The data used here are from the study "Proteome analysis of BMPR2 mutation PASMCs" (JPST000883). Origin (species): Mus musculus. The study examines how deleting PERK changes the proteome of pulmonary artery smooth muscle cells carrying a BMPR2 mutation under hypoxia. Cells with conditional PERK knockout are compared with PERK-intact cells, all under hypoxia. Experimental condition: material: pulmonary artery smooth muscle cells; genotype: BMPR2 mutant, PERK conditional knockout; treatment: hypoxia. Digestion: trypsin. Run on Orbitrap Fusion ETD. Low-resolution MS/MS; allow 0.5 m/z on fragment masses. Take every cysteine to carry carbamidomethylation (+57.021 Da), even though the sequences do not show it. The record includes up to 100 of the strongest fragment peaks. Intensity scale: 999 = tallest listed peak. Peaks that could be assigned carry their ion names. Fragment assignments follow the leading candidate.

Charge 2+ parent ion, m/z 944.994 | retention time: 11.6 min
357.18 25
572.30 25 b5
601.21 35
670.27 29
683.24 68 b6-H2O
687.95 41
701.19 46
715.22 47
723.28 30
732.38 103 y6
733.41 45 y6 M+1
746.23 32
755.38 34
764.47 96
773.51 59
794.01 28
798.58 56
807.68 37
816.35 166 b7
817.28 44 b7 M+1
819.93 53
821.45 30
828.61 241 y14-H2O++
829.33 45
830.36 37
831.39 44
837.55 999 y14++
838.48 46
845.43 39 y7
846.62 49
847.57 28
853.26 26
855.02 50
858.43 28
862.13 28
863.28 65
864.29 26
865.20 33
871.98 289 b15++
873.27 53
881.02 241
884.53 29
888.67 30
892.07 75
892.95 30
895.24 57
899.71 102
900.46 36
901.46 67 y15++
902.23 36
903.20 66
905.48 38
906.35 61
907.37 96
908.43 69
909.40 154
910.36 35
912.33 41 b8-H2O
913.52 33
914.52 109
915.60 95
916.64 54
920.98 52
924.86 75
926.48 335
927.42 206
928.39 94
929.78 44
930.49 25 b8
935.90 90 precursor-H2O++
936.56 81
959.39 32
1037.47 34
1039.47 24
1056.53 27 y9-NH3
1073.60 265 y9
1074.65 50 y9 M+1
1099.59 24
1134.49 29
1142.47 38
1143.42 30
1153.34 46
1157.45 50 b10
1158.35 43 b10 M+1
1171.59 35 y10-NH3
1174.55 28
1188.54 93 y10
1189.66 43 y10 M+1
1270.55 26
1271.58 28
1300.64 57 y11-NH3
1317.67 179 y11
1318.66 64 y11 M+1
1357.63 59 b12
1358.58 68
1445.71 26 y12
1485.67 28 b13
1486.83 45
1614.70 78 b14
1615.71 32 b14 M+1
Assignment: SKPMKEDNNLSLQEKK 99%
Calculated monoisotopic mass: 1887.9724 Da
Explained intensity: 46%
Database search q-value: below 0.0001
Residues the ladder does not order: P3-M4, S11-L12